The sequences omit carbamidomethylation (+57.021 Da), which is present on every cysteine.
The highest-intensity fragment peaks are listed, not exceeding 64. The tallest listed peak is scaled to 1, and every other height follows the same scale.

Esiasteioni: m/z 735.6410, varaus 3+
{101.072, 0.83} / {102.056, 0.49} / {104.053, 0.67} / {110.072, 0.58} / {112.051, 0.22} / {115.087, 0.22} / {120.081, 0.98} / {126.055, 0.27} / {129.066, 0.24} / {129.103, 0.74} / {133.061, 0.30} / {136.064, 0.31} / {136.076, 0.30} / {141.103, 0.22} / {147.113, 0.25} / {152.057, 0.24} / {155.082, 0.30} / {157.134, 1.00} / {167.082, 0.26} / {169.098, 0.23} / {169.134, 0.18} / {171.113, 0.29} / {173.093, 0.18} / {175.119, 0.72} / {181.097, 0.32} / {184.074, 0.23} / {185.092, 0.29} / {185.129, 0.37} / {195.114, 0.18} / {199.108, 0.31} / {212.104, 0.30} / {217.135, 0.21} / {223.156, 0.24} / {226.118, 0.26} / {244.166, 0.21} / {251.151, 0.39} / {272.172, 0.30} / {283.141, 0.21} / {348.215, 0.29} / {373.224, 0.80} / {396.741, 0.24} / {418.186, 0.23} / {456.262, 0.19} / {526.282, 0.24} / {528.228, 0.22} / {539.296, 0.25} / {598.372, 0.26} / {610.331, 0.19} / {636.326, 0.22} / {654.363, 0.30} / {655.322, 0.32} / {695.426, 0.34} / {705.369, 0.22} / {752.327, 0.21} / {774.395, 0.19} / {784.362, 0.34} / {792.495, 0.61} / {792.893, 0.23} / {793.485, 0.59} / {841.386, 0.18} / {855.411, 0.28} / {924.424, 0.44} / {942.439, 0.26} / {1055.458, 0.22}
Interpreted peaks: [(120.081, "immonium F"), (373.224, "y3"), (175.119, "y1"), (104.053, "immonium M"), (110.072, "immonium H"), (102.056, "immonium E"), (924.424, "b9-H2O"), (251.151, "b2"), (784.362, "b7"), (655.322, "b6"), (654.363, "y6-H3PO4"), (855.411, "b8"), (942.439, "b9"), (526.282, "b5"), (223.156, "a2"), (418.186, "y7-H3PO4^2+"), (1055.458, "b10-H2O"), (528.228, "b10-H2O^2+"), (752.327, "y6"), (456.262, "y4-H3PO4")]
Interpretation: HLGFAEEASMGAAT[Phospho]PTT[Phospho]PTR [0.95]
Molecular formula: C87H139N25O36P2S | Theoretical neutral mass: 2203.9011 Da | Mass error: +0.1 ppm | Share of listed intensity explained: 37% | Bonds covered: 9 of 19 | Measured neutral mass: 2203.901 Da | Residues whose order the peaks leave open: H1-L2, G3-A5, M10-T14, P15-T17, P18-T19

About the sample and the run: The sample was taken from Neurospora crassa. Experimental condition: strain: FGSC 2489; genotype: wild type; medium: Vogel's salts, pre-grown on 2% sucrose; treatment: cellobiose; dose: 0.5%; time: 2 minute; extract: IMAC phosphopeptide enrichment. Tandem mass spectra were obtained on Q Exactive.